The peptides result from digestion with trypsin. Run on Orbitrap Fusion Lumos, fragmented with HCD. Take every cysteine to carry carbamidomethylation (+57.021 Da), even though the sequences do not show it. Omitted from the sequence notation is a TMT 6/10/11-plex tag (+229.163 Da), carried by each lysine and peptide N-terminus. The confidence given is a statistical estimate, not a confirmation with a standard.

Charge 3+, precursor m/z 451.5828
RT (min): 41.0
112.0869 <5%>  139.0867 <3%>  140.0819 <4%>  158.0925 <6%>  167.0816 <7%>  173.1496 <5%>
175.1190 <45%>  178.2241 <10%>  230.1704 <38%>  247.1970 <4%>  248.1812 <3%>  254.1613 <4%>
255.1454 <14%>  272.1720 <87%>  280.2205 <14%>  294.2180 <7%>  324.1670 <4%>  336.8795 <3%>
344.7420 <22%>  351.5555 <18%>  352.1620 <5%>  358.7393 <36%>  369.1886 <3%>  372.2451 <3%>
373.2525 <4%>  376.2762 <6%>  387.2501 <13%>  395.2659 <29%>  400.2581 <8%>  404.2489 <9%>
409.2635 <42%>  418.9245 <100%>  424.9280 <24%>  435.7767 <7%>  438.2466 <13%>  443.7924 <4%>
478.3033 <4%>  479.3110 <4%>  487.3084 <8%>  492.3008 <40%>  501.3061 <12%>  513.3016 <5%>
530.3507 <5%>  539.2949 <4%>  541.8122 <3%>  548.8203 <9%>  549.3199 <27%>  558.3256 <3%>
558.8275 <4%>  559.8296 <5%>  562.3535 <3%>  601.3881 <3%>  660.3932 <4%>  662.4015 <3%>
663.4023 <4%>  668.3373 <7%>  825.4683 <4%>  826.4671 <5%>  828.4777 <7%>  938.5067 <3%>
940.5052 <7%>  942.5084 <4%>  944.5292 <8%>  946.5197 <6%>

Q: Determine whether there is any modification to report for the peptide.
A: Yes, list phosphorylation on S5.

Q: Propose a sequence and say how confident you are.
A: {"KETPS[+79.9663]PR": "99%"}

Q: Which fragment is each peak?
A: 112.09 (immonium R-NH3), 158.09 (y1-NH3), 175.12 (y1), 230.17 (cleaved tag), 254.16 (y2-H2O), 255.15 (y2-NH3), 272.17 (y2), 294.22 (b1 2+), 358.74 (b2 2+), 400.26 (b3-H2O 2+), 409.26 (b3 2+), 418.92 (precursor-H3PO4 3+), 438.25 (y4-H3PO4), 492.30 (b5-H3PO4 2+), 539.29 (y5-H3PO4), 668.34 (y6-H3PO4)

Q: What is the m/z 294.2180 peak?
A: For m/z 294.2180, the assignment is b1 2+: the first residue (K), charge 2+.

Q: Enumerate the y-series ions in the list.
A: y1 and y2.